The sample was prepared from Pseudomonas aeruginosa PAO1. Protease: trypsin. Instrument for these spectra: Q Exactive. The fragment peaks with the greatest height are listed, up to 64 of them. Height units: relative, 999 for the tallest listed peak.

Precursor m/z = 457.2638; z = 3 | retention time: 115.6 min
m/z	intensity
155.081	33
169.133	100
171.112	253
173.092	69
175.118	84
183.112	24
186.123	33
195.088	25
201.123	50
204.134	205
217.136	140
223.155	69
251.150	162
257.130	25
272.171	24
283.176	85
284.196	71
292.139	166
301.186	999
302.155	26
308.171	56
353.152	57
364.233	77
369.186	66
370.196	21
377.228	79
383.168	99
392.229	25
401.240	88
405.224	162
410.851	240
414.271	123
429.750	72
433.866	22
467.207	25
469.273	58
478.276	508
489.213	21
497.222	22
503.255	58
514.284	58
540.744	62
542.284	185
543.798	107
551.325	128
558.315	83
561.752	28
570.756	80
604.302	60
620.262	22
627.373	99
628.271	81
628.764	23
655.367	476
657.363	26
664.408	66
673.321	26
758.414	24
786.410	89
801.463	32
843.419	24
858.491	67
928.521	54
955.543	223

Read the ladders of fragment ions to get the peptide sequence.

The precursor ion at m/z 457.2638 carries charge 3+, so its neutral mass is 1368.770 Da.

From the C-terminus, the y series, with water plus one proton (19.018) as its origin:
y2 204.134: +185.116 = tentatively G + K, order unknown
y3 301.186: +97.052 = P
y4 414.271: +113.085 = L/I
y5 551.325: +137.054 = H
y6 664.408: +113.083 = L/I
y7 801.463: +137.055 = H
y8 858.491: +57.028 = G
y9 955.543: +97.052 = P
The whole peptide (MH+) lies 414.23 above the last y ion, matching a gap of unknown composition

b ladder as read from the N-terminus, with a proton (1.007) as the base:
b2 171.112: +170.105 = tentatively A + V, or G + L/I, order unknown
b3 284.196: +113.084 = L/I

Given the precursor mass, the b ion at 284.196 and the y ion at 955.543 break bonds that are 131.05 apart: M

These steps get as far as <gap 170.105>LMPGHLHLP<gap 185.116>, leaving the gaps open. L stands for leucine or isoleucine, which have the same mass.

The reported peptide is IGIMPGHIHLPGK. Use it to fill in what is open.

- IG: calculated 170.106, observed 170.105
- GK: calculated 185.116, observed 185.116
The whole peptide comes to 1368.770 Da, against 1368.770 measured.

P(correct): 99%
Fragment ions:
  155.08 internal-PG
  171.11 b(2)
  186.12 y(2)-H2O
  195.09 internal-GH
  204.13 y(2)
  223.16 internal-HI-CO
  251.15 internal-HI
  283.18 y(3)-H2O
  284.20 b(3)
  292.14 internal-PGH
  301.19 y(3)
  308.17 internal-GHI
  364.23 internal-IHL
  401.24 y(7) 2+
  405.22 internal-PGHI
  414.27 y(4)
  429.75 y(8) 2+
  478.28 y(9) 2+
  542.28 internal-PGHIH
  543.80 y(10) 2+
  551.33 y(5)
  655.37 internal-PGHIHL
  664.41 y(6)
  801.46 y(7)
  858.49 y(8)
  955.54 y(9)